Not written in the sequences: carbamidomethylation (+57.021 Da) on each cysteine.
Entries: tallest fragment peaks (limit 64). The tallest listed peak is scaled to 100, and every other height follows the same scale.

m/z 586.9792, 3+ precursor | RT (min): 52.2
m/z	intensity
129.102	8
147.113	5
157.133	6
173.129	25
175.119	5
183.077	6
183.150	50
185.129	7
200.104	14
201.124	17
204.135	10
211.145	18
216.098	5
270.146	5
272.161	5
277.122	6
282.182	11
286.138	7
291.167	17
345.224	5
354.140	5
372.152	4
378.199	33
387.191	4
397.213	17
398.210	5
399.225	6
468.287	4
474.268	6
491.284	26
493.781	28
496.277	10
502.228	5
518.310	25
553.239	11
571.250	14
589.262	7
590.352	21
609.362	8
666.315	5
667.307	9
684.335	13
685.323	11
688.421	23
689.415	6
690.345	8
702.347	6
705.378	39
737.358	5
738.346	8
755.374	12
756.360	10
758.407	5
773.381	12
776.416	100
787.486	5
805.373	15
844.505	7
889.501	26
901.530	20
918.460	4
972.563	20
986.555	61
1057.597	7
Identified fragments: {"y1": 147.11, "y2": 204.14, "y3": 291.17, "y4": 378.20, "y5": 491.28, "y6": 590.35, "y7": 705.38, "y8": 776.42, "y9": 889.50, "y10": 986.56, "y10²⁺": 493.78, "y11": 1057.60, "b2": 200.10, "b5": 502.23, "b6": 589.26, "b7": 702.35, "b8": 773.38, "y1-H2O": 129.10, "y8-H2O": 758.41, "b2-NH3": 183.08, "b6-H2O": 571.25, "b7-H2O": 684.34, "b7-NH3": 685.32, "b8-H2O": 755.37, "b8-NH3": 756.36, "internal-LA-CO": 157.13, "internal-PI-CO": 183.15, "internal-LA": 185.13, "internal-PI": 211.15, "internal-TN": 216.10, "internal-LAP": 282.18, "internal-ADV": 286.14, "internal-PIAD": 397.21, "internal-IADV": 399.23, "internal-PIADV": 496.28, "internal-PIADVL": 609.36}
Match: AQTNSSLAPIADVLSSGK
Certainty: 99%
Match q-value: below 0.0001
Residues the ladder does not order: A1-Q2, T3-S5
Further peaks fit a co-eluting peptide: SLAGGVGIPFVR [z=2] - y1 175.12, b2 201.12, b3 272.16, y4 518.31, y6 688.42, y7 787.49, y8 844.51, y9 901.53, y10 972.56

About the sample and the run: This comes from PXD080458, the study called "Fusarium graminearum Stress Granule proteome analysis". The sample was prepared from Fusarium graminearum. Conditions of this sample: extract: stress granule-enriched fraction. The proteins had been digested by trypsin. Mass spectrometer: Q Exactive.